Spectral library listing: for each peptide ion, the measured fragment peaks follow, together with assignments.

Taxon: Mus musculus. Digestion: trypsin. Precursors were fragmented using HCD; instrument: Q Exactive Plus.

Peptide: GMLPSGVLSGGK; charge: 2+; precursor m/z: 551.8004
84.045 9
84.081 18 imm. K-NH3
86.097 100 imm. L/I
87.056 3
101.071 6
102.055 9
104.053 3 imm. M
110.071 12
113.071 7
116.071 4
120.081 28
129.066 3
129.102 19 y1-H2O
130.086 7 y1-NH3
136.075 10
143.081 3
147.112 13 y1
157.097 3 int(GV)
159.091 4
161.074 8 a2
171.076 3
173.128 5 int(LS-CO)
175.119 10
180.101 3
183.149 3
185.092 5 int(PS)
185.164 5
186.123 3 y2-H2O
189.069 15 b2
199.180 19
201.123 6 int(LS)
204.134 10 y2
213.086 4
215.138 3
217.135 3
227.175 13
240.097 3
245.129 3
261.127 3
261.157 3 y3
307.143 6
317.219 4
341.183 3 int(PSGV)
348.188 4 y4
360.198 3
374.209 3
401.226 14 y9 2+
432.282 3
461.280 4
478.703 7
487.705 4
532.290 3
542.745 4
545.365 4
617.361 5 y7
631.341 11
658.448 3
704.393 11 y8
730.411 10
770.908 3
801.444 27 y9
813.444 5
877.442 6
915.548 3
Estimated probability: 0.99

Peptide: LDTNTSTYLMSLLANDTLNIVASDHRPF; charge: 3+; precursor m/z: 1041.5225
216.098 10 int(TN)
226.118 5
229.118 10 b2
263.139 5 y2
282.181 12
330.165 4 b3
339.203 9
369.213 4
414.160 4
419.240 5 y3
426.242 4
438.272 9
516.294 4
556.299 34 y4
577.301 5
583.308 8
601.316 4
658.363 5
671.325 5 y5
696.392 9
707.411 7
714.404 8
729.403 4
758.356 11 y6
800.427 7
820.493 11
829.394 27 y7
835.420 6 y15 2+
860.383 4
863.498 4
871.479 5
891.964 4 y16 2+
892.459 6 y16 2+ iso1
928.462 24 y8
942.517 4
948.498 4 y17 2+
987.550 4
992.019 5 y18 2+
992.524 7 y18 2+ iso1
1056.551 4
1057.543 10 y19 2+
1114.080 5 y20 2+
1144.678 5
1151.660 7
1153.607 100
1155.597 23 y10
1195.616 4 y21 2+
1246.141 4 y22 2+
1266.694 12
1268.682 8 y11
1269.669 5
1289.657 5 y23 2+
1337.726 6
1340.664 4
1369.727 9 y12
1484.749 6 y13
1547.868 14
1598.794 13 y14
1600.770 4
1669.828 17 y15
1782.911 8 y16
1783.918 10 y16 iso1
1973.082 7
1983.036 4 y18
Estimated probability: 0.99

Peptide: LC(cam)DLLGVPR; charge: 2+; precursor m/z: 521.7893
74.061 3
84.045 9
84.081 14
86.097 100 imm. L/I
87.056 3
88.040 3 imm. D
97.727 3
101.071 6
102.055 5
104.053 5
110.071 18
120.081 26
127.087 3
129.066 3
129.102 18
130.086 6
131.118 7
136.076 16
143.118 5
147.113 8
157.134 3
158.092 2 y1-NH3
159.091 4
169.133 3
173.128 7
175.119 12 y1
182.081 5
183.149 3
185.165 3
191.118 3
195.087 2
197.129 4
199.180 28
201.123 5
226.118 3
227.175 43
242.149 4
249.160 3
255.145 4 y2-NH3
267.116 3
272.172 5 y2
274.121 3 b2
276.064 3
295.165 22
299.062 3
301.059 5
340.259 2
389.148 8 b3
428.262 12 y4
432.129 3
442.277 2
474.267 4
541.344 7 y5
575.315 3
579.290 2
605.339 2
654.440 6
672.362 4
676.338 5
764.392 3
769.457 14 y7
803.422 4
825.426 3
929.488 4 y8
Estimated probability: 0.99